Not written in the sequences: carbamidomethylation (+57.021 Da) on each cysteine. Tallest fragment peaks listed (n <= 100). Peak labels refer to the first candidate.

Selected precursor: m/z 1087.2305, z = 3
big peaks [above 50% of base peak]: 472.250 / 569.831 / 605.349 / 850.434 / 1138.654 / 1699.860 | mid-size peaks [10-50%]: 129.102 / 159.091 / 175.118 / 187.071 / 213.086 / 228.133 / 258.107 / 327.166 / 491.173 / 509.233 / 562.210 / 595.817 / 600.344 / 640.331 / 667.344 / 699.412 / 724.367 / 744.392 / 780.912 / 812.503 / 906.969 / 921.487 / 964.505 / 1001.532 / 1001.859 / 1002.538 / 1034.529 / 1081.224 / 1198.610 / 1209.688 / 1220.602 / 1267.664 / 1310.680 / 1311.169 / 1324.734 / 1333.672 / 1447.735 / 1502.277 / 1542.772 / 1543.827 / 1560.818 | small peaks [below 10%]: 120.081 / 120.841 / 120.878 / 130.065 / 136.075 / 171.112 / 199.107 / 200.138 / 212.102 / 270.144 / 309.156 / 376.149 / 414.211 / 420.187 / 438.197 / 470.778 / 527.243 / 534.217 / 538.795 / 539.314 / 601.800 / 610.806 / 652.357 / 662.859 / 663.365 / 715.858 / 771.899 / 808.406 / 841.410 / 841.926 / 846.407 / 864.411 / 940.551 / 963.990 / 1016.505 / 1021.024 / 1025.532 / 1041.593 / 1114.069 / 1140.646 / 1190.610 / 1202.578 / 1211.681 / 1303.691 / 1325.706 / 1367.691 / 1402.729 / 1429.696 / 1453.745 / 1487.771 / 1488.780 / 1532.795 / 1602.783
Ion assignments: y1 +R 175.118 | y4 +PAE 472.250 | y5 +K 600.344 | y6 +V 699.412 | y7 +L 812.503 | y8 +Q 940.551 | y8^2 470.778 | y9 +T 1041.593 | y10 +P 1138.654 | y10^2 569.831 | y11 +A 1209.688 | y11^2 605.349 | y12 +D 1324.734 | y12^2 662.859 | y13 +Y 1487.771 | y13^2 744.392 | y14 +D 1602.783 | y15 +P 1699.860 | y15^2 850.434 | y16^2 +I 906.969 | y17^2 +N 963.990 | y23^2 1310.680 | y25^2 +AI 1402.729 | y27^3 +PT 1001.532 | b2 +EG 187.071 | b3 +A 258.107 | b6 +PTA 527.243 | b7 +I 640.331 | b9 +SH 864.411 | b11 +GL 1034.529 | b12 +W 1220.602 | b12^2 610.806 | b13 +L 1333.672 | b13^2 667.344 | b14 +N 1447.735 | b14^2 724.367 | b15 +I 1560.818 | b15^2 780.912 | y15-NH3^2 841.926 | b5-H2O 438.197 | b6-H2O 509.233 | b9-H2O 846.407 | b11-H2O 1016.505 | b12-H2O 1202.578 | b12-H2O^2 601.800 | b14-H2O 1429.696 | b14-NH3^2 715.858 | b15-H2O^2 771.899 | precursor-H2O^3 1081.224 | int(GL) 171.112 | int(PT) 199.107 | int(LN-CO) 200.138 | int(PD) 213.086 | int(LN) 228.133 | int(APT) 270.144 | int(PTQ-H2O) 309.156 | int(PTQ) 327.166 | int(PDY) 376.149 | int(WLN) 414.211 | int(PDYD) 491.173 | int(PTQLV) 539.314 | int(PDYDA) 562.210 | imm(Y) 136.075 | imm(W) 159.091 | y12^2 iso1 663.365 | y27^3 iso1 1001.859 | y13 iso1 1488.780
Candidate sequences:
1. EGAPTAISHGLWLNIPDYDAPTQLVKPAER [high]
Formula: C147H227N39O45
Theoretical neutral mass: 3258.6673 Da
Matched intensity: 80%
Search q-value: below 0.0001
Protein match: UDP-arabinopyranose mutase (AXG93_3217s1290, A0A176VXK0)
Species: Marchantia polymorpha
Order not fixed by the main ion series: E1-G2, P4-T5, S8-H9, G10-L11, P27-E29

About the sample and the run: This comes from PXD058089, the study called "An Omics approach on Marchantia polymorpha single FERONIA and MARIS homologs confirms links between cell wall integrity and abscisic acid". This one is from Marchantia polymorpha. The sample: run type: fraction series; material: thallus with rhizoids; pooled conditions: Tak-1, Tak-2, Mpfer-1, Mpmri-1; extract: strong cation exchange fractionation; fraction: SCX fraction 8. For digestion, trypsin was used. The measurements used Q Exactive Plus as the mass spectrometer and HCD for fragmentation.